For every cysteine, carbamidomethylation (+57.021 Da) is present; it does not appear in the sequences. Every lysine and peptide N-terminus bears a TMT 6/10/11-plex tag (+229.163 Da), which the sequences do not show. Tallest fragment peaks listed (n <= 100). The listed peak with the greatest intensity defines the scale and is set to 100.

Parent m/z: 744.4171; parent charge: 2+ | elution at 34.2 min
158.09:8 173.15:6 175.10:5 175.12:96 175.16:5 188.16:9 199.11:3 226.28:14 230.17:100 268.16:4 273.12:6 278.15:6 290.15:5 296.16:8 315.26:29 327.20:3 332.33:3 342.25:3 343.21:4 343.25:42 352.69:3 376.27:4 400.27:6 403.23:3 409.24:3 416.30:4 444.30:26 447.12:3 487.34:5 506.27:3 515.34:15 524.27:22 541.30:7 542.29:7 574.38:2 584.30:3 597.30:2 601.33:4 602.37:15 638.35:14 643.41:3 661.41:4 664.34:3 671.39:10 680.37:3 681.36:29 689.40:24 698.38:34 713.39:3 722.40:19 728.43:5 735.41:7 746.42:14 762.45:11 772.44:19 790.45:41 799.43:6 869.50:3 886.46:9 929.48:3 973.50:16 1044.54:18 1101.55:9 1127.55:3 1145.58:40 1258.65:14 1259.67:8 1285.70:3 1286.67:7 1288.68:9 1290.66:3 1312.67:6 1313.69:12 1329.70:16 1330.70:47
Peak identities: 230.17 -> tag ion, 175.12 -> y1, 343.25 -> b1, 790.45 -> b6, 1145.58 -> y11, 698.38 -> y6, 681.36 -> y6-NH3, 315.26 -> a1, 444.30 -> b2, 689.40 -> b5, 524.27 -> internal PPTLD, 772.44 -> b6-H2O, 1044.54 -> y10, 973.50 -> y9, 602.37 -> b4, 515.34 -> b3, 762.45 -> a6, 671.39 -> b5-H2O, 886.46 -> y8, 296.16 -> internal TPP, 158.09 -> y1-NH3, 735.41 -> p-H2O²⁺, 799.43 -> y7, 278.15 -> internal TPP-H2O, 273.12 -> y2-NH3, 290.15 -> y2, 487.34 -> a3, 416.30 -> a2, 661.41 -> a5, 601.33 -> y5, 584.30 -> y5-NH3, 403.23 -> y3, 199.11 -> internal TP, 869.50 -> b7-H2O, 409.24 -> internal PPTL, 680.37 -> y6-H2O
Top hit: LTASSTPPTLDR
Assignment confidence: confident, 99%
Alternatives: none close
Share of listed intensity explained: 70%
Backbone bonds with an ion: 10 of 11
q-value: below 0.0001
Protein match: Exportin-4 (XPO4, Q9C0E2)
Location: 1116-1127
Protein's organism: Homo sapiens
Order taken from the database: P8-T9

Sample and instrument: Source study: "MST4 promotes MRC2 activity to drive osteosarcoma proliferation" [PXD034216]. Source species: Homo sapiens. Recorded for this sample: strain: SaOS-2; material: osteosarcoma cells; tmt mix: MST4 overexpression and empty vector control, three replicates each. For digestion, trypsin was used. Acquisition details: instrument Orbitrap Fusion, fragmentation HCD.